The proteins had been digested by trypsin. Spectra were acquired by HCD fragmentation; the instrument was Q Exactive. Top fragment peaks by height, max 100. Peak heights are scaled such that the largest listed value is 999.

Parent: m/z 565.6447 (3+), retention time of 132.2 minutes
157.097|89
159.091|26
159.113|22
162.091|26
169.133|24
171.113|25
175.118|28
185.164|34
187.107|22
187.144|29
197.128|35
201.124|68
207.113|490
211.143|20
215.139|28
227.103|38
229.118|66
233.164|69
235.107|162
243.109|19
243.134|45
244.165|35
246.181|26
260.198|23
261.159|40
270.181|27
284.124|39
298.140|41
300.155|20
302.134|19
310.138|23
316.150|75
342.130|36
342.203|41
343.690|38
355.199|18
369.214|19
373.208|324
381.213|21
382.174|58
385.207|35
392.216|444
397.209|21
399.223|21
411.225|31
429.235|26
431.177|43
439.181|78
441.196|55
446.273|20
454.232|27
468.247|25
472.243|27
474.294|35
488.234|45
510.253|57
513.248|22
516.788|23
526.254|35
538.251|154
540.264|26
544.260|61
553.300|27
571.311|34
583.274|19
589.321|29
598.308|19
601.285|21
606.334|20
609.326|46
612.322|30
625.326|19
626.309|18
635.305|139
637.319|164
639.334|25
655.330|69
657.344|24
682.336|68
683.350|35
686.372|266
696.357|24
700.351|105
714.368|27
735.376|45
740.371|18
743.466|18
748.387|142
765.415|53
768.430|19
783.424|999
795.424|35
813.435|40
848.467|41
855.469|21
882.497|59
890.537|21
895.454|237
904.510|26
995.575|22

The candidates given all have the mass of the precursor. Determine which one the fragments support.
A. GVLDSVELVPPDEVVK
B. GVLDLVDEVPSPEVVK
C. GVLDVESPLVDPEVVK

Selected: A, GVLDSVELVPPDEVVK. The b and y ion matches total 16 for A, 5 for B and 10 for C.

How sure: confident
Ion assignments:
mz,ion
157.097,b2
246.181,y2
270.181,b3
284.124,int(DSV-18)
298.140,int(LDS-18)
302.134,int(DSV)
310.138,int(PPD)
316.150,int(LDS)
342.130,int(PDE)
342.203,int(VEL)
343.690,y6(2+)
385.207,b4
392.216,y7(2+)
429.235,int(SVEL)
431.177,int(DSVE)
439.181,int(PPDE)
441.196,int(PDEV)
454.232,b5-18
472.243,b5
474.294,y4
538.251,int(PPDEV)
540.264,int(PDEVV)
553.300,b6-18
571.311,b6
589.321,y5
637.319,int(PPDEVV)
682.336,b7-18
686.372,y6
700.351,b7
765.415,y7-18
783.424,y7
795.424,b8-18
813.435,b8
882.497,y8
995.575,y9
Likely interfering peptide: SFFLFDPEK, 2+, precursor 565.28. Ions: b2 235.107, y3 373.208, b3 382.174, y4 488.234, y5 635.305, y6 748.387, y7 895.454